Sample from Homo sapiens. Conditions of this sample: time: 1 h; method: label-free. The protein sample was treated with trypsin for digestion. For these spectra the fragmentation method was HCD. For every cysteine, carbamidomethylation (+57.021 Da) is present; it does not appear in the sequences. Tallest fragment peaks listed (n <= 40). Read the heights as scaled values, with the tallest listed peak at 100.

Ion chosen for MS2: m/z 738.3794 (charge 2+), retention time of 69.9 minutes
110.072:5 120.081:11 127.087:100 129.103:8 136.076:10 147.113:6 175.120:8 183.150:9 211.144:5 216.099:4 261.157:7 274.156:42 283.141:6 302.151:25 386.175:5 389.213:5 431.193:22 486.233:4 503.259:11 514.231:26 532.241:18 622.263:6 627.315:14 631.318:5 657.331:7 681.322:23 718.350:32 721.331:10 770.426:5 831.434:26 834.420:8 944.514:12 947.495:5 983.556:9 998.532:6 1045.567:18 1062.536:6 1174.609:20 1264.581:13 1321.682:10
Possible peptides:
#1 AGATLDLLVENM(+15.99)GR | fairly confident
PTMs: oxidation on M12; Molecular formula: C61H106N18O22S; Theoretical neutral mass: 1474.7450 Da; Mass error: -0.5 ppm; Explained intensity: 12%; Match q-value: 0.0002; Order not shown by the fragments: A1-L5, N11-G13
Peak labels: 721.331: y6 | 983.556: b10 | 175.120: y1 | 834.420: y7 | 657.331: y6-CH4SO | 1062.536: y9 | 622.263: y5 | 998.532: y9-CH4SO | 283.141: b4-H2O | 947.495: y8